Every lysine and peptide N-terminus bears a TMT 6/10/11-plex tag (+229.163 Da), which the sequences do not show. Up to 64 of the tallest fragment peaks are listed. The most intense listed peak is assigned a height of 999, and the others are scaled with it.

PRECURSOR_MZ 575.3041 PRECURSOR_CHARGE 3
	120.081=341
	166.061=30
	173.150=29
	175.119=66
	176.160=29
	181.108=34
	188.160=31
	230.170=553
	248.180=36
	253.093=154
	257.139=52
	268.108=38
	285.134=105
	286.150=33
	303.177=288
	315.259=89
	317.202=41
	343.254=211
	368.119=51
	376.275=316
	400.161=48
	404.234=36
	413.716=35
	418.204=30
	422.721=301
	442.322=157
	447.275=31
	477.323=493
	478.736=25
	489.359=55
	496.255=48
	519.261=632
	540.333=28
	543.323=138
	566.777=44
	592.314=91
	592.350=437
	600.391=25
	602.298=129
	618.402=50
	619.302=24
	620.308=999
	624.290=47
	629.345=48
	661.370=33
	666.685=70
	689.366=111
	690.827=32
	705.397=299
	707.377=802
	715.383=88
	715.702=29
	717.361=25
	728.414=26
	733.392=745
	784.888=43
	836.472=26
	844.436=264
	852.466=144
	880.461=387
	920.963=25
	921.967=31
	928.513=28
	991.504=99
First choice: SSDTIFHDDTK, 99%
PTMs: only the fixed ones | Precursor error: +4.3 ppm | Bonds covered: 10 of 10 | Measured neutral mass: 1722.890 Da | Stretches of unproven order: none
Peak assignments: 376.275 y1, 477.323 y2, 592.350 y3, 707.377 y4, 844.436 y5, 422.721 y5^2+, 991.504 y6, 496.255 y6^2+, 317.202 b1, 404.234 b2, 519.261 b3, 620.308 b4, 733.392 b5, 880.461 b6, 566.777 b8^2+, 624.290 b9^2+, 689.366 y4-H2O, 413.716 y5-H2O^2+, 602.298 b4-H2O, 715.383 b5-H2O, 592.314 a4, 705.397 a5, 852.466 a6, 253.093 int. HD, 257.139 int. FH-CO, 285.134 int. FH, 368.119 int. HDD, 400.161 int. FHD, 120.081 immonium F, 230.170 intact tag

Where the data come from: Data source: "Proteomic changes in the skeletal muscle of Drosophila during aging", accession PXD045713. The specimen is from Drosophila melanogaster. Conditions of this sample: run type: fraction series; strain: w1118; material: thorax (skeletal muscle), male; mixed conditions: age 1 week and 8 weeks; fraction: 7. The protein sample was treated with trypsin for digestion. MS2 spectra: HCD, acquired on Orbitrap Fusion.